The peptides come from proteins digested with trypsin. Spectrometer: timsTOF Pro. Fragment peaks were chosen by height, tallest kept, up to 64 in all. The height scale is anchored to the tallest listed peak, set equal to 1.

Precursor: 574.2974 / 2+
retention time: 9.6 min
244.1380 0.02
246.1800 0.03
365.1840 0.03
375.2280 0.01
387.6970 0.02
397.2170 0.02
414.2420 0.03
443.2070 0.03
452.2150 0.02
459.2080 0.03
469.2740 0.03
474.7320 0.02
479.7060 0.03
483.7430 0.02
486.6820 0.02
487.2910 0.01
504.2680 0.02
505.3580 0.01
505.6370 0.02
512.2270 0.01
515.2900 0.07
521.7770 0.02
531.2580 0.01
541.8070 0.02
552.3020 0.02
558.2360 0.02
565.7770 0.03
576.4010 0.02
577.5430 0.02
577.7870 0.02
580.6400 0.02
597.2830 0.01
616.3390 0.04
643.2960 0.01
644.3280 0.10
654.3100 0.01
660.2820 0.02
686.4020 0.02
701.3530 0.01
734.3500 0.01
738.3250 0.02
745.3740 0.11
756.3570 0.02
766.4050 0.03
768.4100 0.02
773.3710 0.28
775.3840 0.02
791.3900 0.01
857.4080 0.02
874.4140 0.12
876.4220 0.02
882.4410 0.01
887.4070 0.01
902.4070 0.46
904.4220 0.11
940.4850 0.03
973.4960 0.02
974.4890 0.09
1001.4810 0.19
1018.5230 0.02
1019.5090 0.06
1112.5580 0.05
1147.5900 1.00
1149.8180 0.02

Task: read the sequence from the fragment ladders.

The precursor appears at m/z 574.2974 with charge 2+; its neutral mass is 1146.580 Da.

y series | from C-terminus | start H2O + H+ (19.018):
y2 246.1800: +227.1622 = tentatively K + V, order unknown
y4 504.2680: +258.0880 = a gap consistent with E + E
y6 734.3500: +230.0820 = tentatively E + T, order unknown
Going from the last y ion to the whole peptide (MH+): 413.24 = residues not identified by this step

b series, N-terminal residue first, counted from a proton (1.007):
b2 244.1380: +243.1307 = tentatively D + K, or R + S, order unknown
b4 414.2420: +170.1040 = tentatively A + V, or G + L/I, order unknown
b5 515.2900: +101.0480 = T
b6 644.3280: +129.0380 = E
b7 773.3710: +129.0430 = E
b8 902.4070: +129.0360 = E
b9 1001.4810: +99.0740 = V
Final b -> MH+ less water: 128.10 = K

Sequence with mass gaps: {243.1307}{170.1040}TEEEVK.

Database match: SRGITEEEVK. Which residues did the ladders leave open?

243.1307 Da is SR, whose residues add up to 243.133.
170.1040 Da is GI, whose residues add up to 170.106.
Total: 1146.588 Da calculated, 1146.580 Da from the precursor.

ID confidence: almost certain
What each peak is:
mz,ion
246.1800,y2
504.2680,y4
734.3500,y6
244.1380,b2
414.2420,b4
515.2900,b5
644.3280,b6
773.3710,b7
902.4070,b8
1001.4810,b9
521.7770,y9-H2O++
397.2170,b4-NH3
487.2910,a5
616.3390,a6
745.3740,a7
874.4140,a8
565.7770,prec-NH3++
1147.5900,prec